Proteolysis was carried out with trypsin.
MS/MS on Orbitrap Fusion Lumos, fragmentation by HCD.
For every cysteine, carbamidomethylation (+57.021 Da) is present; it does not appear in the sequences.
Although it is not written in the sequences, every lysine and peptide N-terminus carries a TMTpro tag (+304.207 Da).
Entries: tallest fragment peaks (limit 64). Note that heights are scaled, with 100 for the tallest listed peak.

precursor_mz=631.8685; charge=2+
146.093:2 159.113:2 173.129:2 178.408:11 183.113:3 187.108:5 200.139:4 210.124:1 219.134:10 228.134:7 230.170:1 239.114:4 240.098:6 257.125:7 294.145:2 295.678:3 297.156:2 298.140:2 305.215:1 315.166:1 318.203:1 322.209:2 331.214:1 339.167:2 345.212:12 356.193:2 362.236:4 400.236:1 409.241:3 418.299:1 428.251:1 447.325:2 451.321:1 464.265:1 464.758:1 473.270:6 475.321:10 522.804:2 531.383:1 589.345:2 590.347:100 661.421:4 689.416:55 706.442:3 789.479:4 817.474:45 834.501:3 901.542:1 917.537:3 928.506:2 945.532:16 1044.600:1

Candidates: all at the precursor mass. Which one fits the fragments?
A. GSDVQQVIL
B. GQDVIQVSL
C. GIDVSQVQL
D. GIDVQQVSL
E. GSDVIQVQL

D = GIDVQQVSL. How many b and y ions match? 1 for A, 6 for B, 4 for C, 9 for D and 1 for E.

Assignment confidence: 0.99
Fragment matches: 590.35 is b3, 689.42 is b4, 817.47 is b5, 945.53 is b6, 219.13 is y2, 475.32 is b2, 228.13 is int VQ, 257.13 is int QQ, 187.11 is int VS, 789.48 is a5, 362.24 is b1, 661.42 is a4, 200.14 is int VQ-CO, 917.54 is a6, 928.51 is b6-NH3, 297.16 is int QVS-H2O, 159.11 is int VS-CO, 447.33 is a2, 356.19 is int VQQ, 1044.60 is b7, 428.25 is y4-H2O, 315.17 is int QVS, 318.20 is y3, 305.22 is cleaved tag